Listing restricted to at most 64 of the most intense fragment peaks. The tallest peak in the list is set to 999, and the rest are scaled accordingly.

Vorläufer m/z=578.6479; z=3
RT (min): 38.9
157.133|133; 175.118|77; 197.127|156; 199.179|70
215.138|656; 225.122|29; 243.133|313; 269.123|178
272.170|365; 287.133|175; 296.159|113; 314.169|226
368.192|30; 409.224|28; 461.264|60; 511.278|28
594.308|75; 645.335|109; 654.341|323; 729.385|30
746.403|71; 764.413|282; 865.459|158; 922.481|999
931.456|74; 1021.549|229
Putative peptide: ELAIGGTAVGTGLNAHPR
Confidence: very high
Calculated monoisotopic mass: 1732.9220 Da
Precursor error: -0.1 ppm
Matched intensity: 85%
Bonds covered: 11 of 17
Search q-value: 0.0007
Neutral mass: 1732.922 Da
Residues whose order the peaks leave open: E1-L2, G5-A8, G12-L13, N14-A15
Peak labels: 922.48 = y9, 215.14 = a2, 272.17 = y2, 654.34 = y14++, 243.13 = b2, 764.41 = y7, 1021.55 = y10, 314.17 = b3, 287.13 = int(GGTA), 865.46 = y8, 296.16 = b3-H2O, 645.34 = y14-H2O++, 175.12 = y1, 594.31 = y5, 746.40 = y16++, 225.12 = b2-H2O, 511.28 = y10++, 409.22 = y3

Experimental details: Experimental condition: organism: Homo sapiens; material: dental calculus (archaeological); extract: SP3 protein extraction, trypsin digest. Enzyme: trypsin. Instrument used: Q Exactive.